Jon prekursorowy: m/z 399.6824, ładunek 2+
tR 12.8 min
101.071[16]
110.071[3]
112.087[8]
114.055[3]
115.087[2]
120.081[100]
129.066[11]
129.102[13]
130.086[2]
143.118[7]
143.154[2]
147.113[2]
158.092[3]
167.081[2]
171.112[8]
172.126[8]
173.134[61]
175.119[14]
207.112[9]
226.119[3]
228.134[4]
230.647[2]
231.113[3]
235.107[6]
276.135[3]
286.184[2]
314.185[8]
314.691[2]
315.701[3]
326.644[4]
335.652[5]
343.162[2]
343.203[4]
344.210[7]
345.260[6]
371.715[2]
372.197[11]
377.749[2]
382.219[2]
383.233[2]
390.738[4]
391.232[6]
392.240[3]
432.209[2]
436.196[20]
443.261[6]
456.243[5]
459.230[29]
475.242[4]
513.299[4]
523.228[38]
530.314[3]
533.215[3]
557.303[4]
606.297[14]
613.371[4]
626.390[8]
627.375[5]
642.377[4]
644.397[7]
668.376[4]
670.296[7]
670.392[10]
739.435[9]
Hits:
1. GAFSGM(ox)GR, probability 0.99
PTMs: oxidation on M6 | Chemical formula: C32H51N11O11S | Error: +1.5 ppm | Bonds covered: 4 of 7 | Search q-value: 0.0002 | Observed mass: 797.350 Da | Stretches of unproven order: G1-A2, G5-G7
Interpreted peaks: 101.07 -> a2, 112.09 -> immonium R-NH3, 120.08 -> immonium F, 129.07 -> b2, 158.09 -> y1-NH3, 175.12 -> y1, 276.14 -> b3, 326.64 -> y6-H2O 2+, 335.65 -> y6 2+, 372.20 -> y4-CH4SO, 436.20 -> y4, 459.23 -> y5-CH4SO, 523.23 -> y5, 606.30 -> y6-CH4SO, 670.30 -> y6

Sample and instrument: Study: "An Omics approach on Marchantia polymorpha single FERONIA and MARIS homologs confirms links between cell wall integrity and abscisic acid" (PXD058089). The sample originates from Marchantia polymorpha. Sample conditions: run type: fraction series; material: thallus with rhizoids; pooled conditions: Tak-1, Tak-2, Mpfer-1, Mpmri-1; extract: strong cation exchange fractionation; fraction: SCX fraction 8. Proteolytic enzyme: trypsin. Setup: Q Exactive Plus, HCD.